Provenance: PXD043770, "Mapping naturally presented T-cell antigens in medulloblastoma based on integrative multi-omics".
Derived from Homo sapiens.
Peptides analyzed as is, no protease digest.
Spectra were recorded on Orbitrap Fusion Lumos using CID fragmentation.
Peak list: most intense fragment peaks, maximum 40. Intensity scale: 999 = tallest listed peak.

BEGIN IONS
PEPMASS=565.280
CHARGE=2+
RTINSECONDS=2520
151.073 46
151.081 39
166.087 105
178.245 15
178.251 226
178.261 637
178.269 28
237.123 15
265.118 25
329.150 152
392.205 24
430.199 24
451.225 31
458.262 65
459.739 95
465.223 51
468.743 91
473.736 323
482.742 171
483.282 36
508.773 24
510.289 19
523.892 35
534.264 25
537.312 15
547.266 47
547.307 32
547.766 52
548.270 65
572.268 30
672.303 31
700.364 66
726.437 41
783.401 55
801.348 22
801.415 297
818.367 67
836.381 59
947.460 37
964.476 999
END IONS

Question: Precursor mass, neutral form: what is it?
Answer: The m/z less the proton mass (1.00728), all multiplied by 2, is 1128.545 Da.

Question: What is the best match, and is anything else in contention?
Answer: KSLENQTYF
Conf.: almost certain
Lower-ranked matches: none

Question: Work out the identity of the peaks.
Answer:
964.476	b8
473.736	b8-H2O++
801.415	b7
482.742	b8++
329.150	y2
166.087	y1
700.364	b6
458.262	b4
783.401	b7-H2O
672.303	y5
265.118	TY internal
392.205	b7-H2O++
430.199	y3
801.348	y6
237.123	TY-CO internal

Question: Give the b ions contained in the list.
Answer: b4, b6, b7 and b8.

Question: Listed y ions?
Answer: y1, y2, y3, y5 and y6.

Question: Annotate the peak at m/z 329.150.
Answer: The peak at m/z 329.150 is the ion y2, which here means the last 2 residues (YF), charge 1+.

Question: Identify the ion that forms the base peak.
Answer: That's b8 at m/z 964.476, in other words the first 8 residues (KSLENQTY), charge 1+.